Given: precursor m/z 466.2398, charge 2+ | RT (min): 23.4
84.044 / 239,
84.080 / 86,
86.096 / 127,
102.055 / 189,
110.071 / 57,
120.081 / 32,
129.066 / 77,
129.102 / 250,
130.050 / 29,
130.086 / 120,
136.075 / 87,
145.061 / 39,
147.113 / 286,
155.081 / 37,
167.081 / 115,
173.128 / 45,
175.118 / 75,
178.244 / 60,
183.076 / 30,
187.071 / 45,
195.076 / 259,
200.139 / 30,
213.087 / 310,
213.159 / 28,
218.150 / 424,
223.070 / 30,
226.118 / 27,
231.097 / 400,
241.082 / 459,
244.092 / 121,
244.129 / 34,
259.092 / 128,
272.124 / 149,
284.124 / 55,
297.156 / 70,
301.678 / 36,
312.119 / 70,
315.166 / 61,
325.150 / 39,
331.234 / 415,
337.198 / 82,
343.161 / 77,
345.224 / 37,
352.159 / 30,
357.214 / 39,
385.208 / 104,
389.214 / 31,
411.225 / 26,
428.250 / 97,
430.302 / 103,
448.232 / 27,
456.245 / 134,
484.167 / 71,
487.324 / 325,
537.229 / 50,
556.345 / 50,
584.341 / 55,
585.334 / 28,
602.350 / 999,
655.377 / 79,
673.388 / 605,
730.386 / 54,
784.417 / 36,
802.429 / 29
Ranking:
#1 EEADGVLAK (99%)
Molecular formula: C39H66N10O16 | Monoisotopic mass: 930.4658 Da | Mass error: -0.8 ppm | Cleavages seen: 8 of 8 | Order not shown by the fragments: none
Annotation: 84.044 [immonium E-18], 84.080 [immonium K-17], 86.096 [immonium L/I], 102.055 [a1], 129.102 [y1-18], 130.086 [y1-17], 147.113 [y1], 187.071 [internal AD], 200.139 [y2-18], 213.159 [internal VL], 218.150 [y2], 231.097 [a2], 241.082 [b2-18], 244.092 [internal ADG], 259.092 [b2], 272.124 [internal DGV], 301.678 [y6^2+], 312.119 [b3-18], 331.234 [y3], 337.198 [y7^2+], 343.161 [internal ADGV], 385.208 [internal DGVL], 430.302 [y4], 484.167 [b5-18], 487.324 [y5], 584.341 [y6-18], 602.350 [y6], 655.377 [y7-18], 673.388 [y7], 784.417 [y8-18], 802.429 [y8]

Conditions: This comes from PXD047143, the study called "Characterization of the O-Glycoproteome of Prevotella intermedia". Sampled organism(s): Prevotella intermedia ATCC 25611 = DSM 20706. Conditions of this sample: strain: ATCC 25611. Proteolysis: trypsin. What were the spectra measured on? Orbitrap Fusion Lumos.